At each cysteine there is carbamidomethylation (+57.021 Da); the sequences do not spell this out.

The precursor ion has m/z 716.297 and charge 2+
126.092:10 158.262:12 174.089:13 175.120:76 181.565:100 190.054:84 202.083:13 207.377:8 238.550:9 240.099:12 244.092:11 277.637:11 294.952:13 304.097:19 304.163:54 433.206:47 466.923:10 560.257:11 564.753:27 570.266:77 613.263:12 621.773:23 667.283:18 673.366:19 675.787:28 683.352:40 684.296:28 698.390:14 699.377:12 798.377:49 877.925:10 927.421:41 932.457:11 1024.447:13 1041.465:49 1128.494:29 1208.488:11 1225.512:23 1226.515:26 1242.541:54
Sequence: [Acetyl]-M[Oxidation]NSNEDIHEER (very high)
Formula: C55H86N18O25S; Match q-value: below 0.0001; Protein match: Probable GTPase-activating protein GYL1 (GYL1, Q04322); Position in protein: 1-11; Protein's organism: Saccharomyces cerevisiae; Neutral mass: 1430.579 Da; Residues whose order the peaks leave open: none
What each peak is: 174.089 = int. NS-CO; 175.120 = y1; 190.054 = b1; 202.083 = int. NS; 240.099 = b2-CH4SO; 244.092 = int. NE; 304.097 = b2; 304.163 = y2; 433.206 = y3; 564.753 = y9++; 570.266 = y4; 613.263 = y10-NH3++; 621.773 = y10++; 683.352 = y5; 684.296 = parent-CH4SO++; 798.377 = y6; 927.421 = y7; 1024.447 = y8-NH3; 1041.465 = y8; 1128.494 = y9; 1225.512 = y10-NH3; 1226.515 = y10-NH3 13C; 1242.541 = y10

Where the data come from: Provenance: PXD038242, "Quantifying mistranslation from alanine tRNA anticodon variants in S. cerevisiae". The analysed material came from Saccharomyces cerevisiae. Conditions of this sample: material: cells; medium: medium lacking leucine and uracil. The digesting enzyme was trypsin. Setup: Orbitrap Eclipse, HCD.